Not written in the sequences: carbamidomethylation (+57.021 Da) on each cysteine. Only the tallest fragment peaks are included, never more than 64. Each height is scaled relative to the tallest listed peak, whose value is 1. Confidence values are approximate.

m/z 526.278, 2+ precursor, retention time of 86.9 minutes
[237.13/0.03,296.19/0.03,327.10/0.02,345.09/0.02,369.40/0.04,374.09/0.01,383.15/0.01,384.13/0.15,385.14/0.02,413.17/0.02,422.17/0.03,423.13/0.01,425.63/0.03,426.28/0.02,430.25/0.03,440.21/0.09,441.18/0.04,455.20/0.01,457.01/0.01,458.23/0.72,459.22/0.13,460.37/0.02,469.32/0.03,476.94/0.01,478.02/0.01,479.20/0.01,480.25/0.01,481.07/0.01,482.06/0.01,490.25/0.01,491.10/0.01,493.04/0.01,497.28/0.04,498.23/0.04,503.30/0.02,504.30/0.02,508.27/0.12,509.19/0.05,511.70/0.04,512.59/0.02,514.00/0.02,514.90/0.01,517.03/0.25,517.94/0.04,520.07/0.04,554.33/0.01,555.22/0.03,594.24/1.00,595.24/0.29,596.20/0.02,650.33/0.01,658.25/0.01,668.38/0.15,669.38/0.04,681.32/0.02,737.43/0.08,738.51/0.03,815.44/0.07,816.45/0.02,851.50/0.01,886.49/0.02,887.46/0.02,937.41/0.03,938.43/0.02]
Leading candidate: ISSGLPIFAM[Oxidation]
Certainty: 0.99
Mods: oxidation on M10
Chemical formula: C48H78N10O14S
Explained intensity: 74%
Precursor neutral mass: 1050.541 Da
Fragment ions:
237.13 y2
384.13 y3
497.28 y4
594.24 y5
345.09 b4
458.23 b5
555.22 b6
668.38 b7
815.44 b8
886.49 b9
440.21 b5-H2O
430.25 a5
517.03 prec-H2O(2+)
385.14 y3 iso1
459.22 b5 iso1
595.24 y5 iso1
669.38 b7 iso1
816.45 b8 iso1
887.46 b9 iso1

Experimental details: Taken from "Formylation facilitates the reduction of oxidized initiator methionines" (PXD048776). The sample is from Escherichia coli. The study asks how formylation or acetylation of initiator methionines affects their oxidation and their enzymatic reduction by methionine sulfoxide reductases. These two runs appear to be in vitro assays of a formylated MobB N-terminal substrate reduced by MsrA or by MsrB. Protease: trypsin. The method of fragmentation was CID. Fragment tolerance: 0.5 m/z.